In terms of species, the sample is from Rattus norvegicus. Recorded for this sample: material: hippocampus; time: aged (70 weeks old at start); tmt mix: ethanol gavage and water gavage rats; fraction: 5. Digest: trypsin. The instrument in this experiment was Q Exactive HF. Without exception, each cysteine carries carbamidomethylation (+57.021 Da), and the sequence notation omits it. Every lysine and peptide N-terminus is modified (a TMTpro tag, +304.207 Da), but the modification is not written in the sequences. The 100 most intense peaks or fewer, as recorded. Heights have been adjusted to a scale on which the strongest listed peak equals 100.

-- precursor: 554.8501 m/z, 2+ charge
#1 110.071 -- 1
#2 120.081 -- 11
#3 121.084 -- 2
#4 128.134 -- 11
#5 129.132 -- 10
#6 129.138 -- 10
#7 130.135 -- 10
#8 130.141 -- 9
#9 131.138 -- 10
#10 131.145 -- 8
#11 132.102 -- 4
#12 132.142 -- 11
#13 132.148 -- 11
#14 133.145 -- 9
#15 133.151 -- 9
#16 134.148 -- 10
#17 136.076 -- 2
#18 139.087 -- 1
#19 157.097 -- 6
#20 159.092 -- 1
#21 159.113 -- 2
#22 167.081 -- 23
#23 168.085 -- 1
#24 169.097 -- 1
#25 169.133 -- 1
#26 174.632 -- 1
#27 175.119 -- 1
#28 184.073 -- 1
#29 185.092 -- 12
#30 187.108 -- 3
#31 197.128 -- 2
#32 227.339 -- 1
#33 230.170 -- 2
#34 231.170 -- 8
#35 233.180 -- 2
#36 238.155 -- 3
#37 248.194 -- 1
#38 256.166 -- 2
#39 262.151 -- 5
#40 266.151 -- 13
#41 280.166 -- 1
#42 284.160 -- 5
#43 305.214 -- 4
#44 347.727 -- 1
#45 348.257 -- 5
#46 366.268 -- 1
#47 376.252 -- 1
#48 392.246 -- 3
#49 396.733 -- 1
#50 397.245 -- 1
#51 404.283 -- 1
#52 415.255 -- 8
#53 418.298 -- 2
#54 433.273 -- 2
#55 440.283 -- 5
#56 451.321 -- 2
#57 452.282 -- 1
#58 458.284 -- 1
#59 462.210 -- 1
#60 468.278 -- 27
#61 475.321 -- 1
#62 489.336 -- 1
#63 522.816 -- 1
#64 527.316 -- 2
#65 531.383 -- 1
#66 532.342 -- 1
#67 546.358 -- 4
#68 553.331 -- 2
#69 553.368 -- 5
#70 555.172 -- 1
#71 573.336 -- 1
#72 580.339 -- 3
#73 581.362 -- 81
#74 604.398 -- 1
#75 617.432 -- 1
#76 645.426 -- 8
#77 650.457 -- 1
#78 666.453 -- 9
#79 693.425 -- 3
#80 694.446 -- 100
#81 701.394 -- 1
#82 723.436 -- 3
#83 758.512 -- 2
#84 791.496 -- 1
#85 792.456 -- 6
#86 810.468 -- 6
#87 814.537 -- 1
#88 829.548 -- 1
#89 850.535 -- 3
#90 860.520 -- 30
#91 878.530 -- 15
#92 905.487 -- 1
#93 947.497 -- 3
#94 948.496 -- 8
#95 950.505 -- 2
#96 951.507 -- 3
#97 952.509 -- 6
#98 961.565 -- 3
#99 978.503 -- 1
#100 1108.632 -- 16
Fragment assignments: 694.45 (b3); 581.36 (b2); 860.52 (b5-H2O); 468.28 (b1); 167.08 (internal PS-H2O); 878.53 (b5); 266.15 (internal PSV-H2O); 185.09 (internal PS); 132.15 (reporter); 128.13 (reporter); 132.14 (reporter); 131.14 (reporter); 130.14 (reporter); 129.14 (reporter); 134.15 (reporter); 129.13 (reporter); 133.15 (reporter); 133.15 (reporter); 666.45 (a3); 130.14 (reporter); 231.17 (y2); 131.15 (reporter); 415.26 (y4); 157.10 (internal PS-CO); 284.16 (internal PSV); 440.28 (a1); 305.21 (whole tag); 850.54 (a5); 187.11 (internal SV); 136.08 (Y immonium); 159.11 (internal SV-CO); 169.10 (internal SV-H2O); 791.50 (b4); 168.09 (internal PS-H2O iso1); 397.25 (y4-H2O)
Shortlist:
  YLLPSVL, 0.65
  anything else, 0.35
Neutral mass: 1107.686 Da